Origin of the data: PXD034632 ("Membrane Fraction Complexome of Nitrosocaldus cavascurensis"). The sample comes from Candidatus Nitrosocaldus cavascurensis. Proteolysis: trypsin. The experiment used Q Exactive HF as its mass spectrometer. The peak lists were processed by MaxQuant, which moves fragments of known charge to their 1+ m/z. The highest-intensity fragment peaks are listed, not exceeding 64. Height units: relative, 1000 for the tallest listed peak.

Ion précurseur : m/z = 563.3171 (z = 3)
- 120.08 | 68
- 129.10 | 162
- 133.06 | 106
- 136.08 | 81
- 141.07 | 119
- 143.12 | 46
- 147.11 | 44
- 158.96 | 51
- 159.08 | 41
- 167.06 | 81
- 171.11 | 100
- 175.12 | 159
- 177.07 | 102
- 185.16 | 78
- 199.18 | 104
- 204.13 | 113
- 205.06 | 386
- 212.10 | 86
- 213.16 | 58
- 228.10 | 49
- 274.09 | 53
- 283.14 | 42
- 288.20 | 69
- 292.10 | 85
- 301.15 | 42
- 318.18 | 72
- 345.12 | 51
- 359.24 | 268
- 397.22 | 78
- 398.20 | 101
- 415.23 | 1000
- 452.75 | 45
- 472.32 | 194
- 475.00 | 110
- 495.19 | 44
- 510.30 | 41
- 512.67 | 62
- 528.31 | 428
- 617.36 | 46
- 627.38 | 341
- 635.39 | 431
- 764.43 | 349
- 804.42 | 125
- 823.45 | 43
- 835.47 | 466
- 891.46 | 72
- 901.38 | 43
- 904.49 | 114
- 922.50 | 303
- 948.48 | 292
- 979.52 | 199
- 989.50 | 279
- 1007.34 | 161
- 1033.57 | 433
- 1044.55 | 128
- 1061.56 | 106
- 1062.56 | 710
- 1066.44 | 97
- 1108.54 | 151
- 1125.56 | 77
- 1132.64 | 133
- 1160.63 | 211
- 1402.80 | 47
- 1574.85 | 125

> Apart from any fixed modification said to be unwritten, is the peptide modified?
No modification to report.

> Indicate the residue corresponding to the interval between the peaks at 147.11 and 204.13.
For a gap of 57.02, the match is glycine (G), with residue mass 57.02.

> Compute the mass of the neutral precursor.
The neutral mass is 1686.929 Da, from (m/z − 1.00728) × 3.

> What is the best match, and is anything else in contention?
- LGDKKFDSGLVLPNGK (confidence 0.99)

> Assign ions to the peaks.
120.08  immonium F
129.10  y1-H2O
143.12  a2
147.11  y1
171.11  b2
204.13  y2
301.15  y3-NH3
318.18  y3
397.22  y4-H2O
398.20  y4-NH3
415.23  y4
528.31  y5
627.38  y6
804.42  b7
891.46  b8
948.48  b9
1033.57  a10
1061.56  b10
1132.64  a11
1160.63  b11
1402.80  y13
1574.85  y15

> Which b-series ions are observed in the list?
b2, b7, b8, b9, b10 and b11.

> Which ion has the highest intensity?
The peak at m/z 415.23 is y4: the last 4 residues (PNGK), charge 1+.